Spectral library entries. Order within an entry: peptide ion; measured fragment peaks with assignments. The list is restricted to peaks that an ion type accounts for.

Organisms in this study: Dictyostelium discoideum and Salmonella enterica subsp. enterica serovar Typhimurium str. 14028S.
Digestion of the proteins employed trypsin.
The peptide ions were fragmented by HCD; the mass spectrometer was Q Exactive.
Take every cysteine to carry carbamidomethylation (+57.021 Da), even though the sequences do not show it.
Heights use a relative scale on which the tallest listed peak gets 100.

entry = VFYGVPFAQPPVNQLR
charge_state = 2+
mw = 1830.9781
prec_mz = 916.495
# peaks
Peak: 1422.759, Intensity: 2 "y13"
Peak: 1266.690, Intensity: 100 "y11"
Peak: 1169.626, Intensity: 3 "y10"
Peak: 1022.559, Intensity: 6 "y9"
Peak: 951.548, Intensity: 9 "y8"
Peak: 823.476, Intensity: 51 "y7"
Peak: 806.451, Intensity: 2 "y7-NH3"
Peak: 726.418, Intensity: 3 "y6"
Peak: 633.847, Intensity: 5 "y11(2+)"
Peak: 566.287, Intensity: 2 "b5"
Peak: 538.301, Intensity: 6 "a5"
Peak: 530.300, Intensity: 2 "y4"
Peak: 467.226, Intensity: 21 "b4"
Peak: 444.222, Intensity: 12 "int(PFAQ)"
Peak: 439.230, Intensity: 12 "a4"
Peak: 368.158, Intensity: 3 "int(FYG)"
Peak: 320.159, Intensity: 11 "int(YGV)"
Peak: 316.165, Intensity: 11 "int(PFA)"
Peak: 311.138, Intensity: 5 "int(FY)"
Peak: 247.143, Intensity: 12 "b2"
Peak: 245.127, Intensity: 6 "int(PF)"
Peak: 221.092, Intensity: 2 "int(YG)"
Peak: 219.149, Intensity: 6 "a2"
Peak: 217.133, Intensity: 8 "int(PF-CO)"
Peak: 136.075, Intensity: 14 "imm(Y)"
Peak: 120.081, Intensity: 14 "imm(F)"
Peak: 101.071, Intensity: 3 "imm(Q)"
Est. probability: 0.99

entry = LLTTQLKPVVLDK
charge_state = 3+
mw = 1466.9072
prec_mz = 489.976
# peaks
Peak: 911.582, Intensity: 17 "y8"
Peak: 798.498, Intensity: 18 "b7"
Peak: 677.914, Intensity: 22 "y12(2+)"
Peak: 670.407, Intensity: 51 "b6"
Peak: 621.373, Intensity: 49 "y11(2+)"
Peak: 570.848, Intensity: 18 "y10(2+)"
Peak: 511.813, Intensity: 23 "y9-NH3(2+)"
Peak: 511.318, Intensity: 17 "y9-H2O(2+)"
Peak: 375.221, Intensity: 26 "y3"
Peak: 331.157, Intensity: 16 "int(TTQ)"
Peak: 313.148, Intensity: 15 "int(TTQ-H2O)"
Peak: 296.195, Intensity: 11 "int(PVV)"
Peak: 262.138, Intensity: 37 "y2"
Peak: 227.174, Intensity: 26 "b2"
Peak: 199.179, Intensity: 100 "a2"
Peak: 147.112, Intensity: 64 "y1"
Peak: 130.086, Intensity: 47 "y1-NH3"
Peak: 129.102, Intensity: 87 "y1-H2O"
Peak: 101.071, Intensity: 29 "imm(Q)"
Est. probability: 0.99

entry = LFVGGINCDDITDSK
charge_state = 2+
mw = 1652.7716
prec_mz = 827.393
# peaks
Peak: 1393.612, Intensity: 13 "y13"
Peak: 1294.550, Intensity: 62 "y12"
Peak: 1067.433, Intensity: 59 "y9"
Peak: 953.380, Intensity: 8 "y8"
Peak: 793.348, Intensity: 10 "y7"
Peak: 697.313, Intensity: 6 "y13(2+)"
Peak: 678.324, Intensity: 9 "y6"
Peak: 563.300, Intensity: 9 "y5"
Peak: 474.268, Intensity: 6 "b5"
Peak: 450.216, Intensity: 27 "y4"
Peak: 446.274, Intensity: 6 "a5"
Peak: 360.225, Intensity: 5 "b3"
Peak: 349.169, Intensity: 7 "y3"
Peak: 261.158, Intensity: 100 "b2"
Peak: 234.144, Intensity: 27 "y2"
Peak: 233.164, Intensity: 95 "a2"
Peak: 228.134, Intensity: 6 "int(IN)"
Peak: 215.137, Intensity: 17 "int(IT)"
Peak: 214.118, Intensity: 7 "int(VGG)"
Peak: 187.143, Intensity: 4 "int(IT-CO)"
Peak: 171.112, Intensity: 5 "int(GI)"
Peak: 147.112, Intensity: 18 "y1"
Peak: 143.117, Intensity: 10 "int(GI-CO)"
Peak: 129.101, Intensity: 9 "y1-H2O"
Peak: 120.080, Intensity: 53 "imm(F)"
Est. probability: 0.99

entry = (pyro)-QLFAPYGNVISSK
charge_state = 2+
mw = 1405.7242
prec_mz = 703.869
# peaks
Peak: 964.506, Intensity: 47 "y9"
Peak: 867.453, Intensity: 13 "y8"
Peak: 644.343, Intensity: 4 "int(PYGNVI)"
Peak: 533.325, Intensity: 3 "y5"
Peak: 531.254, Intensity: 9 "int(PYGNV)"
Peak: 482.757, Intensity: 33 "y9(2+)"
Peak: 443.228, Intensity: 4 "b4"
Peak: 434.260, Intensity: 6 "y4"
Peak: 432.186, Intensity: 6 "int(PYGN)"
Peak: 372.190, Intensity: 38 "b3"
Peak: 344.196, Intensity: 11 "a3"
Peak: 321.176, Intensity: 10 "y3"
Peak: 261.123, Intensity: 4 "int(PY)"
Peak: 234.144, Intensity: 3 "y2"
Peak: 233.128, Intensity: 12 "int(PY-CO)"
Peak: 225.123, Intensity: 3 "b2"
Peak: 201.123, Intensity: 3 "int(IS)"
Peak: 197.128, Intensity: 3 "a2"
Peak: 173.128, Intensity: 3 "int(IS-CO)"
Peak: 169.097, Intensity: 3 "int(AP)"
Peak: 147.112, Intensity: 5 "y1"
Peak: 141.102, Intensity: 3 "int(AP-CO)"
Peak: 136.075, Intensity: 12 "imm(Y)"
Peak: 130.086, Intensity: 3 "y1-NH3"
Peak: 129.102, Intensity: 4 "y1-H2O"
Peak: 120.081, Intensity: 100 "imm(F)"
Est. probability: 0.99